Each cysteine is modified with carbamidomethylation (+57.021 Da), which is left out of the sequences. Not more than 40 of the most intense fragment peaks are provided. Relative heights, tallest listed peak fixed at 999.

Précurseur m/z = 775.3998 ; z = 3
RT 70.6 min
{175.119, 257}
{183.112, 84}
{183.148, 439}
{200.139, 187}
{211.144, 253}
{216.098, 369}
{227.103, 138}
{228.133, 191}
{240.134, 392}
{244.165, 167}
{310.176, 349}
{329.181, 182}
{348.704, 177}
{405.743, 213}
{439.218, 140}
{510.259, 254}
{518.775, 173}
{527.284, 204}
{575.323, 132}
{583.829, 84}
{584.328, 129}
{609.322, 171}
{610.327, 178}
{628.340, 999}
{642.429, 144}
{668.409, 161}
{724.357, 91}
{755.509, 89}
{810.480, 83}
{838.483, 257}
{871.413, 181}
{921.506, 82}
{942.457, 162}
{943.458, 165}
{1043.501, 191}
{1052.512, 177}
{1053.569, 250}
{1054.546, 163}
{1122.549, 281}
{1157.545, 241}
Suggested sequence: LRKDDPLTNLNTAFDVAEKY picked at isotope +1
Assignment confidence: good
Intensity explained: 72%
Bonds covered: 12 of 19
Taxon: Homo sapiens
Precursor neutral mass: 2323.178 Da (M+1 peak)
Order not fixed by the main ion series: L1-D5, P6-L7, T8-N9, K19-Y20
Interpreted peaks: [(183.15, "internal PL-CO"), (200.14, "internal NL-CO"), (211.14, "internal PL"), (216.10, "internal TN"), (228.13, "internal NL"), (310.18, "y2"), (329.18, "internal LTN"), (439.22, "y3"), (510.26, "y4"), (518.78, "b9-NH3^2+"), (527.28, "b9^2+"), (575.32, "b10-NH3^2+"), (583.83, "b10^2+"), (584.33, "b10^2+ isotope"), (609.32, "y5"), (610.33, "b5-H2O"), (628.34, "b5"), (724.36, "y6"), (810.48, "a7"), (838.48, "b7"), (871.41, "y7"), (921.51, "b8-H2O"), (942.46, "y8"), (943.46, "y8 isotope"), (1043.50, "y9"), (1053.57, "b9"), (1157.55, "y10")]

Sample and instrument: Source species: Homo sapiens. Sample conditions: clinical group: rheumatoid arthritis; material: CD4+ T cells; method: LC-MS/MS Q Exactive. Peptides were fragmented with HCD.